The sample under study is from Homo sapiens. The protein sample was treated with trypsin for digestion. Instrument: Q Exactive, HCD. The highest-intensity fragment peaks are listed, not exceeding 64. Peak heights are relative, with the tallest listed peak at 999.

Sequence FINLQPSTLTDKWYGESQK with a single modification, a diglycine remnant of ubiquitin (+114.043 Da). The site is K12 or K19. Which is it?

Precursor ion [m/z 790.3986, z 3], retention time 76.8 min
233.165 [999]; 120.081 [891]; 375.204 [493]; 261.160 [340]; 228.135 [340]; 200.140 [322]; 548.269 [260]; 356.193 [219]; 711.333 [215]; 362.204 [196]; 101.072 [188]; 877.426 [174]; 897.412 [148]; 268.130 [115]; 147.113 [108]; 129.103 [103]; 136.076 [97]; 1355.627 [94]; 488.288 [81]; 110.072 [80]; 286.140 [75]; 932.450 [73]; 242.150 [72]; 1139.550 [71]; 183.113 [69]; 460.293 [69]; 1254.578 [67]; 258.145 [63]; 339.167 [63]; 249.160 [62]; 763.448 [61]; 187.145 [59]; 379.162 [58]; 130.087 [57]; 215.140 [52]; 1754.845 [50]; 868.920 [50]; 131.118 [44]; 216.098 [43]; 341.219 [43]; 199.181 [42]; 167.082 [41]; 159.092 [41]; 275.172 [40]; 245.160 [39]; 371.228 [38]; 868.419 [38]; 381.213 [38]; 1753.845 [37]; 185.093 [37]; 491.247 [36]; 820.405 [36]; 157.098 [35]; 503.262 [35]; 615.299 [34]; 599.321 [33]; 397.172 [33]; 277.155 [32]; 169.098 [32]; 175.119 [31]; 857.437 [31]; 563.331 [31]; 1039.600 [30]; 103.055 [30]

It sits on K12: FINLQPSTLTDK(+114.04)WYGESQK. K12 accounts for y3 at 362.204, y5 at 548.269 and y6 at 711.333, which K19 cannot do.

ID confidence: high, 99%
What each peak is: imm. Q (101.072), imm. F (120.081), y1-H2O (129.103), y1-NH3 (130.087), imm. Y (136.076), y1 (147.113), internal PS-CO (157.098), imm. W (159.092), internal PS-H2O (167.082), internal PS (185.093), internal TL-CO (187.145), internal IN-CO (200.140), internal TL (215.140), internal SQ (216.098), internal IN (228.135), a2 (233.165), internal LQ (242.150), y2-NH3 (258.145), b2 (261.160), internal PST-H2O (268.130), y2 (275.172), internal PST (286.140), internal INL (341.219), internal NLQ (356.193), y3 (362.204), b3 (375.204), a4 (460.293), b4 (488.288), y4 (491.247), y5 (548.269), b5-NH3 (599.321), internal PSTLTD (615.299), y6 (711.333), y14-H2O^2+ (868.419), y14-NH3^2+ (868.920), y14^2+ (877.426), y7 (897.412), y15-H2O^2+ (932.450), y8 (1139.550), y9 (1254.578), y10 (1355.627), y14 (1753.845), y14 M+1 (1754.845)